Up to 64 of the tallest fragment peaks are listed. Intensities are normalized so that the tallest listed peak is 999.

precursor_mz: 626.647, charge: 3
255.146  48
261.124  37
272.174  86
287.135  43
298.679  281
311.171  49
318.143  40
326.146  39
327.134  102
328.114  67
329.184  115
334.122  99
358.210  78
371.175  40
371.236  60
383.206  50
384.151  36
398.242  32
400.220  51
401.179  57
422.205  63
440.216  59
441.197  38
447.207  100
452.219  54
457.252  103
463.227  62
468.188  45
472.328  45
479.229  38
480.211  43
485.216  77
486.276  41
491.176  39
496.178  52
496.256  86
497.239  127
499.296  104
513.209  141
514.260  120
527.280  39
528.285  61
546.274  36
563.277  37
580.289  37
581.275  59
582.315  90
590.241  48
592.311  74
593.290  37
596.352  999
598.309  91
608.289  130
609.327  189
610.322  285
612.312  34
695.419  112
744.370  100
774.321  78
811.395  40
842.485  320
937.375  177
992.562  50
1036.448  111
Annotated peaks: {"255.146": "y2-NH3", "272.174": "y2", "298.679": "y5^2", "328.114": "internal PDD", "334.122": "b2", "371.236": "y3", "383.206": "b3-CH4SO", "441.197": "internal LPDD", "447.207": "b3", "491.176": "internal PDDY", "499.296": "y4", "590.241": "internal PDDYV", "596.352": "y5", "610.322": "y10^2", "695.419": "y6", "774.321": "b6", "842.485": "y7", "937.375": "b7", "1036.448": "b8"}
Plausible peptides:
* M[+15.9949]WLPDDYVFVPQVPR [very high]
Elemental formula: C89H128N20O23S | Intensity explained: 51% | Bonds covered: 11 of 14 | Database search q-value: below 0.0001 | Protein match: Medium-chain fatty acid--CoA ligase (alkK, Q1CYM5) | Taxon: Myxococcus xanthus | Residues the ladder does not order: M1-W2, P4-D5, P14-R15

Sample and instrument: This one is from Myxococcus xanthus DK 1622. Protein digestion was performed with trypsin. Fragment spectra were generated by HCD and measured on Orbitrap Exploris 480.